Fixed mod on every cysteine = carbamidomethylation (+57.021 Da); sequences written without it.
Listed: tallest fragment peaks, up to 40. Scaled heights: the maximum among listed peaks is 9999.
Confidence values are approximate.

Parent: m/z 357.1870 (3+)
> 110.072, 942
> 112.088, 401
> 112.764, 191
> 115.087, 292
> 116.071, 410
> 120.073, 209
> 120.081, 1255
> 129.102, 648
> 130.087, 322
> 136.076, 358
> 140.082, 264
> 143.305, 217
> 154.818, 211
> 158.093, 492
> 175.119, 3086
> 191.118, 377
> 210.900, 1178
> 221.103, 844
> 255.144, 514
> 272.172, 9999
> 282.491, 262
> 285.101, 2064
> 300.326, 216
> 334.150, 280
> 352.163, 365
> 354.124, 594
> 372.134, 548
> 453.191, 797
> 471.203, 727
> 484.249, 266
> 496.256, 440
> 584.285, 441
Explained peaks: 110.072 Imm-H | 112.088 Imm-R-NH3 | 158.093 y1-NH3 | 175.119 y1 | 221.103 b2-CH4SO | 255.144 y2-NH3 | 272.172 y2 | 285.101 b2 | 354.124 b3-H2O | 372.134 b3 | 453.191 b4-H2O | 471.203 b4 | 584.285 b5
Best hit: M(ox)HSVLVDPR [0.99]
Formula: C45H76N14O14S
Calculated monoisotopic mass: 1068.5386 Da
Precursor error: +0.5 ppm
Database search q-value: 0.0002
From protein: Glycosyl hydrolase (H16_B2250, Q0JYZ2)
Position in protein: 170-178
Taxon: Cupriavidus necator
Observed mass: 1068.539 Da
Residues whose order the peaks leave open: M1-H2, V6-D7

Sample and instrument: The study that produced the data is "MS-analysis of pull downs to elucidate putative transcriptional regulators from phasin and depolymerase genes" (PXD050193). Organism: Cupriavidus necator H16. Sample conditions: strain: Re2058/pCB113 (derived from H16); material: promoter pull-down eluate from crude protein extract; medium: mineral salts medium with canola oil and urea; treatment: promoter DNA pull-down. The enzyme used for digestion was trypsin. What were the spectra measured on? Q Exactive HF. Peaks come from MaxQuant's processed lists, in which most multiply charged fragments are given as 1+.